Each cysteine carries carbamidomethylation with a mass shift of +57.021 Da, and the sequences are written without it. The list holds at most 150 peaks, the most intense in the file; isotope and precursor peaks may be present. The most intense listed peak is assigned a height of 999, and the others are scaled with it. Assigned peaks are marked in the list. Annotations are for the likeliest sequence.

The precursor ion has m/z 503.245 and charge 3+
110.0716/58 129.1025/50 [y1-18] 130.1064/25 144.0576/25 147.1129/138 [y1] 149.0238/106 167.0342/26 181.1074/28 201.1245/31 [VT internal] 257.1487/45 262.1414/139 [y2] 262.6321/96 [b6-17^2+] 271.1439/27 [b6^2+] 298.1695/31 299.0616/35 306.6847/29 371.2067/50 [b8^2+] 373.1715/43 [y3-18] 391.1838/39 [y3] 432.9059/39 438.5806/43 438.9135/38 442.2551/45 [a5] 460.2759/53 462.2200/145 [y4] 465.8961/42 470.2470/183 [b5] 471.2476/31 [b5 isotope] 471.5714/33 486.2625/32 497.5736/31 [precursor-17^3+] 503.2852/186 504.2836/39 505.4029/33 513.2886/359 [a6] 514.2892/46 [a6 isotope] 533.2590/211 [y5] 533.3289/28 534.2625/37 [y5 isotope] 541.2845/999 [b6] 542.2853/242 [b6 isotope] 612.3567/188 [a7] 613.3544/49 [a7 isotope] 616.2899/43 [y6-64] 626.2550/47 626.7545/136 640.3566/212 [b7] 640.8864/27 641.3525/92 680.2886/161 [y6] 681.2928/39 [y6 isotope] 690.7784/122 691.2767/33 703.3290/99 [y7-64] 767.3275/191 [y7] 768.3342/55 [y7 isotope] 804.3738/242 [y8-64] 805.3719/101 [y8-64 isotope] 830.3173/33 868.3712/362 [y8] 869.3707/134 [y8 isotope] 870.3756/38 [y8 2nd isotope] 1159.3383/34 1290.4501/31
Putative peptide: ARGGQAVTSM[Oxidation]AAEDK
Assignment confidence: 99%
Could also be: n/a
Mods: oxidation on M10
Protein match: Zinc finger protein 646 (ZNF646, O15015)
Taxon: Homo sapiens
Precursor neutral mass: 1506.713 Da
Order not shown by the fragments: A1-Q5

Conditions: The biological source of the sample is Homo sapiens. Sample details: strain: U2OS; treatment: hydroxyurea; time: 24 h; extract: His10-SUMO-2 conjugate purification (denaturing). The peptides result from digestion with trypsin. The experiment used HCD for fragmentation.